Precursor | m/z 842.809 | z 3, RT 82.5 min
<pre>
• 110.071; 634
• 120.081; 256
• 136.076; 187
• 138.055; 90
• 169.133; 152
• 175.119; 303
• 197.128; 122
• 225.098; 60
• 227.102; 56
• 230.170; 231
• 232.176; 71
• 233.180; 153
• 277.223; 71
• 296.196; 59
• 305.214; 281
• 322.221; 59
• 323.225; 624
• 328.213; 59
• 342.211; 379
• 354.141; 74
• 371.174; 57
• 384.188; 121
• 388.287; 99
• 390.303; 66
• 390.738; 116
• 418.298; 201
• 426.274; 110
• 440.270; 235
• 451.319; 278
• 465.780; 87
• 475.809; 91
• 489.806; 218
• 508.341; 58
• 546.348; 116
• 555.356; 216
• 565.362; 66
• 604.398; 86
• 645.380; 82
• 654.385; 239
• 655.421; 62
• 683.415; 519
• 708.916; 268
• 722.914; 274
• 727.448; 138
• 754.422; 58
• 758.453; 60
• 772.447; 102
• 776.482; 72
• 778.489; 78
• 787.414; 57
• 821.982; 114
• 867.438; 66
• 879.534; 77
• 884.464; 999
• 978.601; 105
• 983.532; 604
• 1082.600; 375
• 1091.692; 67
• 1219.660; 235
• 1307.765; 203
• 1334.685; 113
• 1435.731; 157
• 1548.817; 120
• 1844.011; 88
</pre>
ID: (tmtpro)-LHQPVVLTDHVVPLC(cam)LPER (99%)
Molecular formula: C108[13C]7H189N29[15N]2O30S
Monoisotopic mass: 2525.4113 Da
Bonds covered: 14 of 18
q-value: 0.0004
Organism: Homo sapiens
Measured neutral mass: 2525.405 Da
Residues the ladder does not order: L14-E18
Explained peaks:
110.071 → immonium H
169.133 → internal PV-CO
175.119 → y1
197.128 → internal PV
227.102 → internal PE
296.196 → internal PVV
305.214 → cleaved tag
342.211 → b3^2+
354.141 → internal TDH
371.174 → internal PLC(cam)
384.188 → y3-NH3
390.303 → a1
390.738 → b4^2+
418.298 → b1
440.270 → b5^2+
489.806 → b6^2+
546.348 → b7^2+
555.356 → b2
645.380 → b9-H2O^2+
654.385 → b9^2+
655.421 → a3
683.415 → b3
722.914 → b10^2+
772.447 → b11^2+
787.414 → y6
821.982 → b12^2+
867.438 → y7-NH3
879.534 → b5
884.464 → y7
978.601 → b6
983.532 → y8
1082.600 → y9
1091.692 → b7
1219.660 → y10
1307.765 → b9
1334.685 → y11
1435.731 → y12
1548.817 → y13
1844.011 → y16

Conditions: The sample comes from Homo sapiens. Digestion protease: trypsin. Fragmentation by HCD; spectra measured on Orbitrap Exploris 480.